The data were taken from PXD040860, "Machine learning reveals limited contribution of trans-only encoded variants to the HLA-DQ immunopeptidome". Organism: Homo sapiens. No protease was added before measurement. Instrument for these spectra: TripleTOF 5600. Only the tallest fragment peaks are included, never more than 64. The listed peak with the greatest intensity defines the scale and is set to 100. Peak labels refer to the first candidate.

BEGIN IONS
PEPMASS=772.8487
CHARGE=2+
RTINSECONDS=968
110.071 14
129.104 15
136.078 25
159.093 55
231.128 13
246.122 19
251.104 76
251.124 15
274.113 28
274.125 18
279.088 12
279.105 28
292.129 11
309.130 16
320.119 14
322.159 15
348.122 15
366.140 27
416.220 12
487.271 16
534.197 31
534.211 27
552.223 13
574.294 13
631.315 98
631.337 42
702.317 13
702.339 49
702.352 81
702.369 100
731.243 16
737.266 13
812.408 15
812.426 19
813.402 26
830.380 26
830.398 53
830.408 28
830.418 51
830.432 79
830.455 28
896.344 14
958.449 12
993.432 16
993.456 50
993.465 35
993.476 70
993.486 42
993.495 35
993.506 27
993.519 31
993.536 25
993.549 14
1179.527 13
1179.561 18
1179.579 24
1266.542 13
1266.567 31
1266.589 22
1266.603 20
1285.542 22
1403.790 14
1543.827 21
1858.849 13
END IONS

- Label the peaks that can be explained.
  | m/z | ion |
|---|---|
| 136.078 | imm. Y |
| 159.093 | imm. W |
| 251.104 | a2+ |
| 279.105 | b2+ |
| 348.122 | b3-H2O+ |
| 366.140 | b3+ |
| 416.220 | y4+ |
| 487.271 | y5+ |
| 534.197 | b4-H2O+ |
| 552.223 | b4+ |
| 574.294 | y6+ |
| 631.315 | y7+ |
| 702.352 | y8+ |
| 812.408 | y9-H2O+ |
| 813.402 | y9-NH3+ |
| 830.408 | y9+ |
| 896.344 | b7-H2O+ |
| 993.476 | y10+ |
| 1179.561 | y11+ |
| 1266.589 | y12+ |
| 1285.542 | b11+ |

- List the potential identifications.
  DYSWYQAGSARSGP (high)

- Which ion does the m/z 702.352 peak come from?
  mz=702.352; ion=y8+; description=the last 8 residues (AGSARSGP), charge 1+